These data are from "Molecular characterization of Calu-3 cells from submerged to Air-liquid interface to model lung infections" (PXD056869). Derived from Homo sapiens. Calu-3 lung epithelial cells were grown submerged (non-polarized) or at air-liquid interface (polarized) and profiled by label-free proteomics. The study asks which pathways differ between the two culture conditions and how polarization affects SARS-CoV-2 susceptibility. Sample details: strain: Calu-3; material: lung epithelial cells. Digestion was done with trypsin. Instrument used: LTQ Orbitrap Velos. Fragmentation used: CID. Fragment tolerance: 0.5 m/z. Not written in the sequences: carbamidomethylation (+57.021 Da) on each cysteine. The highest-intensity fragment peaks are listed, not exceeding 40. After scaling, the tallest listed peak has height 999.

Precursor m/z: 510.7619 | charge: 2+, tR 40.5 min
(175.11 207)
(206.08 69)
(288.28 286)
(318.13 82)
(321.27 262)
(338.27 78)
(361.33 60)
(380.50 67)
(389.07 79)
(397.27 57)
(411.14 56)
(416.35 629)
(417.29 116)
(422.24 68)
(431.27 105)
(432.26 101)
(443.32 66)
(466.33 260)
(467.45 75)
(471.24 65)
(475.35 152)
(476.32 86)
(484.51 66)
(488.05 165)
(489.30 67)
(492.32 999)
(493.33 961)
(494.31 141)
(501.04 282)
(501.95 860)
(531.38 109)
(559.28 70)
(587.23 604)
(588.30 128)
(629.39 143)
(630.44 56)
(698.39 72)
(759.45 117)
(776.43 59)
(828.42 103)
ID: EDFNVQLR - confident, 99%
Formula: C44H69N13O15; Calculated mass: 1019.5036 Da; Explained intensity: 40%; Source protein: Mucin-5B (MUC5B, Q9HC84); Protein positions: 112-119; Species: Homo sapiens; Measured neutral mass: 1019.509 Da; Peptide ends: one end was not made by the enzyme
Fragment matches: 501.95 precursor-H2O++ | 416.35 y3+ | 587.23 b5-H2O+ | 288.28 y2+ | 175.11 y1+ | 629.39 y5+ | 759.45 y6-NH3+ | 417.29 y3+ 13C | 828.42 b7-H2O+ | 489.30 b4-NH3+ | 776.43 y6+ | 630.44 y5+ 13C